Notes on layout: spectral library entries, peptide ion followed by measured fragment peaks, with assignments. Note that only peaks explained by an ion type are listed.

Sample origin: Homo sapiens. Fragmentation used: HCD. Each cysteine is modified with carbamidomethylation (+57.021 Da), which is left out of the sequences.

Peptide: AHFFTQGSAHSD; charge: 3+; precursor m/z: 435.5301
110.072 61 immonium H
120.082 55 immonium F
181.110 14 a2
209.105 100 b2
221.078 8 y2
225.100 13 int(HS)
257.142 5 int(HF-CO)
258.607 4 y5 2+
278.126 7 int(SAH-H2O)
285.136 12 int(HF)
293.643 4 b5-H2O 2+
296.138 8 int(SAH)
338.163 15 b3-H2O
340.128 24 y3-H2O
353.159 18 int(GSAH)
356.174 88 b3
358.138 27 y3
411.166 11 y4-H2O
429.176 12 y4
475.250 11 a4
498.195 5 y5-H2O
503.244 18 b4
516.206 9 y5
555.220 20 y6-H2O
573.230 32 y6
586.281 20 b5-H2O
604.294 7 b5
684.264 16 y7-NH3
Certainty: 0.99

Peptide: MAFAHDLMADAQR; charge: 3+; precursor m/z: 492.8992
110.072 43 immonium H
120.082 22 immonium F
158.093 6 y1-NH3
159.078 4 int(AD-CO)
175.091 41 a2
175.120 29 y1
181.110 11 int(AH-CO)
187.073 4 int(AD)
191.119 10 int(AF-CO)
200.104 5 int(AQ)
203.086 14 b2
209.105 16 int(AH)
219.114 7 int(AF)
253.095 36 int(HD)
286.153 8 y2-NH3
303.179 8 y2
324.132 17 int(AHD)
337.144 4 b6 2+
350.155 4 b3
356.175 6 int(FAH)
357.190 5 y3-NH3
366.180 6 int(HDL)
374.217 100 y3
427.212 4 int(AFAH)
471.200 15 int(FAHD)
489.245 39 y4
528.752 23 y9 2+
560.283 56 y5
564.271 4 y10 2+
673.280 12 b6
691.324 44 y6
758.372 4 a7
786.366 13 b7
804.409 40 y7
902.413 4 y8-NH3
919.436 52 y8
1056.497 6 y9
Certainty: 0.99

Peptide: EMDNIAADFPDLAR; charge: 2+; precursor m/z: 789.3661
175.119 13 y1
185.092 11 int(PD-CO)
200.139 5 int(NI-CO)
213.087 3 int(PD)
228.134 4 int(NI)
230.077 29 int(DN)
233.095 8 a2
243.079 16 b2-H2O
246.155 4 y2
247.074 2 int(MD)
261.089 3 b2
326.171 4 int(PDL)
343.161 7 int(DNI)
358.106 13 b3-H2O
359.239 39 y3
361.117 5 int(MDN)
457.241 3 y4-NH3
472.148 15 b4-H2O
473.137 9 b4-NH3
474.267 6 y4
490.159 5 b4
554.293 5 y5-NH3
571.319 30 y5
575.252 4 a5
585.233 21 b5-H2O
603.244 4 b5
718.387 100 y6
833.414 20 y7
904.452 33 y8
957.480 2 y9-H2O
975.488 81 y9
1088.572 6 y10
1202.618 3 y11
1317.651 3 y12
Certainty: 0.99

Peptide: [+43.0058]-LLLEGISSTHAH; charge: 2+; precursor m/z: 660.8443
199.180 12 int(LL-CO)
227.175 17 int(LL)
243.133 12 int(LE)
270.180 100 b2
300.154 12 int(LEG)
356.219 6 int(LLE)
364.172 11 y3
383.264 30 b3
413.238 7 int(LLEG)
465.223 10 y4
512.307 10 b4
526.261 9 y10 2+
552.248 11 y5
569.330 10 b5
582.801 6 y11 2+
639.280 43 y6
752.363 11 y7
809.387 69 y8
920.418 20 y9-H2O
938.429 57 y9
1051.513 35 y10
1164.610 7 y11
1165.632 13 b11
Certainty: 0.99